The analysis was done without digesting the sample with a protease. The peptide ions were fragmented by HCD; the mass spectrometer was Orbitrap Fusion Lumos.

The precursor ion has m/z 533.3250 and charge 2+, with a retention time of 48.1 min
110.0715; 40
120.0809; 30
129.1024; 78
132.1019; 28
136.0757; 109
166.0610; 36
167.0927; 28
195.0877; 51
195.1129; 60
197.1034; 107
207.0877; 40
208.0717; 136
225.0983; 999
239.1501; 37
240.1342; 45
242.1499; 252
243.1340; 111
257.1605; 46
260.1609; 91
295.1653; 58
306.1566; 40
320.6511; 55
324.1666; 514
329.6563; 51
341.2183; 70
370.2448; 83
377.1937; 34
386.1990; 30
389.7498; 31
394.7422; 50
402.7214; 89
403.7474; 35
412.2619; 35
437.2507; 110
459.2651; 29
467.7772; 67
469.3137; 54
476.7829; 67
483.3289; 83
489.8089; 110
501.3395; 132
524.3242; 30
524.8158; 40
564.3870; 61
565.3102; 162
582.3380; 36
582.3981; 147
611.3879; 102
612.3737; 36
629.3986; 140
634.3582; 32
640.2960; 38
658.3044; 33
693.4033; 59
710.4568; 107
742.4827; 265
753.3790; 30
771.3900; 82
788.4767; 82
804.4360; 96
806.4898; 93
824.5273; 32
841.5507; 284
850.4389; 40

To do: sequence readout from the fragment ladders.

The neutral mass calculated from the precursor m/z 533.3250 and charge 2+ is 1064.635 Da.

y-ion ladder, read starting at the C-terminus, from H2O plus a proton (19.018):
y1 132.1019: +113.0841 = L/I
y2 260.1609: +128.0590 = Q
y4 501.3395: +241.1786 = maybe K + L/I; order not shown
y5 629.3986: +128.0591 = Q
y6 742.4827: +113.0841 = L/I
y7 841.5507: +99.0680 = V
Delta mass, final y ion to intact peptide (MH+): 224.09 = maybe H + S; order not shown

In the b series, reading runs from the N-terminus and begins at a proton (1.007):
b2 225.0983: +224.0910 = maybe H + S; order not shown
b3 324.1666: +99.0683 = V
b4 437.2507: +113.0841 = L/I
b5 565.3102: +128.0595 = Q
b6 693.4033: +128.0931 = K
b7 806.4898: +113.0865 = L/I
Mass difference, last b ion to MH+ minus H2O: 241.14 = maybe L/I + Q; order not shown

From these steps alone: <gap 224.0910>VLQKLQL. L is written for L/I.

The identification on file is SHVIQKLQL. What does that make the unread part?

224.0910: SH, 224.091 by calculation
The whole peptide comes to 1064.634 Da, against 1064.635 measured.

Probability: 99%
Marked peaks:
225.10 → b2
324.17 → b3
841.55 → y7
742.48 → y6
242.15 → y2-H2O
565.31 → b5
629.40 → y5
501.34 → y4
243.13 → y2-NH3
489.81 → y8++
437.25 → b4
197.10 → a2
806.49 → b7
260.16 → y2
370.24 → internal-IQK
483.33 → y4-H2O
788.48 → b7-H2O
341.22 → internal-VIQ
467.78 → b8++
693.40 → b6
469.31 → internal-VIQK
394.74 → b7-H2O++
257.16 → internal-QK
524.82 → p-NH3++
207.09 → b2-H2O
306.16 → b3-H2O
110.07 → H immonium
612.37 → y5-NH3
403.75 → b7++
824.53 → y7-NH3
524.32 → p-H2O++
459.27 → b8-NH3++
132.10 → y1